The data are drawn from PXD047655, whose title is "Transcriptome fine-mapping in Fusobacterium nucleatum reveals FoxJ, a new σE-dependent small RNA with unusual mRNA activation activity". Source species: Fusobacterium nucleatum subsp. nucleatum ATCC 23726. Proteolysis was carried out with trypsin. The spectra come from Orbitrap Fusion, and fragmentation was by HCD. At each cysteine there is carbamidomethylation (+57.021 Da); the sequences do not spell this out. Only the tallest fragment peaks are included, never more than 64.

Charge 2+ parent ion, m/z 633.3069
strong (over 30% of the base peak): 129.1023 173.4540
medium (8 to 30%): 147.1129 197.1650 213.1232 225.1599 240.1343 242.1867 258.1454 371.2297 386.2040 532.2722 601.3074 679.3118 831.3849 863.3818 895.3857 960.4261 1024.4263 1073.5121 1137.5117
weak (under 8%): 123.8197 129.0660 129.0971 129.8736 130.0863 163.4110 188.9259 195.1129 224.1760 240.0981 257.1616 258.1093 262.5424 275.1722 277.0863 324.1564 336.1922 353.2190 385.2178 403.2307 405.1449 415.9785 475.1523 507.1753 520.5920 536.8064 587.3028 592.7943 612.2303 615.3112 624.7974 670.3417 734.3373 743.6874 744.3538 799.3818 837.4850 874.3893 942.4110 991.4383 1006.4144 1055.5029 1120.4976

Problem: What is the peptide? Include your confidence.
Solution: KLESEM[+15.9949]EQQK (0.99)

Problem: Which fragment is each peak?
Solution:
129.10	y1-H2O
130.09	y1-NH3
147.11	y1
224.18	b2-H2O
225.16	b2-NH3
242.19	b2
257.16	y2-H2O
258.15	y2-NH3
275.17	y2
353.22	b3-H2O
371.23	b3
385.22	y3-H2O
386.20	y3-NH3
403.23	y3
405.14	internal-M[+15.9949]EQ
532.27	y4
587.30	b5
601.31	precursor-CH4SO^2
615.31	y5-CH4SO
624.80	precursor-NH3^2
670.34	b6-CH4SO
679.31	y5
734.34	b6
744.35	y6-CH4SO
799.38	b7-CH4SO
831.38	y7-CH4SO
863.38	b7
895.39	y7
960.43	y8-CH4SO
991.44	b8
1006.41	y8-H2O
1024.43	y8
1055.50	b9-CH4SO
1073.51	y9-CH4SO
1137.51	y9